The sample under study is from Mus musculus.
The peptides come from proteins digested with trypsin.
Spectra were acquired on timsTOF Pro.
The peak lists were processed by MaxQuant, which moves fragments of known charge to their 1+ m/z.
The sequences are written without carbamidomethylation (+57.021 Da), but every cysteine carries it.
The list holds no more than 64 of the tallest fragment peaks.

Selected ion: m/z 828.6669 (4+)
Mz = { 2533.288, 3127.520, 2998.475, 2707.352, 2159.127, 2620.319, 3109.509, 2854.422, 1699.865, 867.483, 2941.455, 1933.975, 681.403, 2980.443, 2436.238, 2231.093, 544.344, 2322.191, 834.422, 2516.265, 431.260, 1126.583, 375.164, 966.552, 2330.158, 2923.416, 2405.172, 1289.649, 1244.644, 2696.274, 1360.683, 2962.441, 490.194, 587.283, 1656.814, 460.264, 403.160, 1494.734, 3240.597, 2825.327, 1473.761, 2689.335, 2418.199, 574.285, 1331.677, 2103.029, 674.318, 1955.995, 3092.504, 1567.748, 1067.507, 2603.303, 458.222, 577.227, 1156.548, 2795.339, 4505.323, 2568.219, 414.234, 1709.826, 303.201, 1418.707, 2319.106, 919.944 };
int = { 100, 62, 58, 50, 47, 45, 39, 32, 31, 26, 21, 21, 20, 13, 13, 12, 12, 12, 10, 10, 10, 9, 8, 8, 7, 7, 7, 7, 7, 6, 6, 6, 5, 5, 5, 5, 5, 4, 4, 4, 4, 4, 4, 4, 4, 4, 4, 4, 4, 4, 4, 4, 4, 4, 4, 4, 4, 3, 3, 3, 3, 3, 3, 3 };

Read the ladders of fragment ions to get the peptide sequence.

Precursor at m/z 828.6669 and 4+, hence neutral mass 3310.638 Da.

y series, read from the C-terminus, beginning at water plus a proton (19.018):
y? 303.201: +284.183 = a gap, perhaps K + R
y? 431.260: +128.059 = Q
y? 544.344: +113.084 = L/I
y? 681.403: +137.059 = H
y? 867.483: +186.080 = W
y? 966.552: +99.069 = V
y? 1126.583: +160.031 = C(+57.02)
y? 1289.649: +163.066 = Y
y? 1360.683: +71.034 = A
y? 1473.761: +113.078 = L/I
y? 1699.865: +226.104 = a gap, perhaps E + P
y? 1933.975: +234.110 = a gap, perhaps A + Y, or F + S, or H + P
y? 2159.127: +225.152 = a gap, perhaps K + P
y? 2322.191: +163.064 = Y
y? 2436.238: +114.047 = N
y? 2533.288: +97.050 = P
y? 2620.319: +87.031 = S
y? 2707.352: +87.033 = S
y? 2854.422: +147.070 = F
y? 2941.455: +87.033 = S
y? 2998.475: +57.020 = G
y? 3127.520: +129.045 = E
y? 3240.597: +113.077 = L/I
Last y -> MH+ (whole peptide): 71.05 = A

Reading the b ions from the N-terminus, with a proton (1.007) as the start:
b? 458.222: +457.215 = an unassigned stretch
b? 1709.826: +1251.604 = an unassigned stretch

b 1709.826 plus y 1699.865 differs from the neutral mass plus two protons by 97.04 = P
b 1709.826 plus y 1473.761 differs from the neutral mass plus two protons by 129.07 = E

Sequence with mass gaps: ALEGSFSSPNY{225.152}{234.110}PELAYCVWHLQ{284.183}. L is written for L/I.

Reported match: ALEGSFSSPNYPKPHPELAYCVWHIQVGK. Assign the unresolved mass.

225.152: PK, 225.148 by calculation
234.110: PH, 234.112 by calculation
284.183: VGK, 284.185 by calculation
The peptide's calculated mass is 3310.623 Da.

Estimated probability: 0.99
Fragment ions:
2533.288: y21
3127.520: y27
2998.475: y26
2707.352: y23
2159.127: y18
2620.319: y22
3109.509: y27-H2O
2854.422: y24
1699.865: y14
867.483: y7
2941.455: y25
1933.975: y16
681.403: y6
2980.443: y26-H2O
2436.238: y20
544.344: y5
2322.191: y19
2516.265: y21-NH3
431.260: y4
1126.583: y9
375.164: internal PNY
966.552: y8
2923.416: y25-H2O
1289.649: y10
1360.683: y11
587.283: b6-H2O
460.264: internal PKPH
3240.597: y28
1473.761: y12
2689.335: y23-H2O
2418.199: y20-H2O
574.285: internal PELAY
674.318: b7-H2O
2603.303: y22-NH3
458.222: b5
414.234: y4-NH3
1709.826: b16
303.201: y3
1418.707: y24-H2O²⁺
919.944: b17²⁺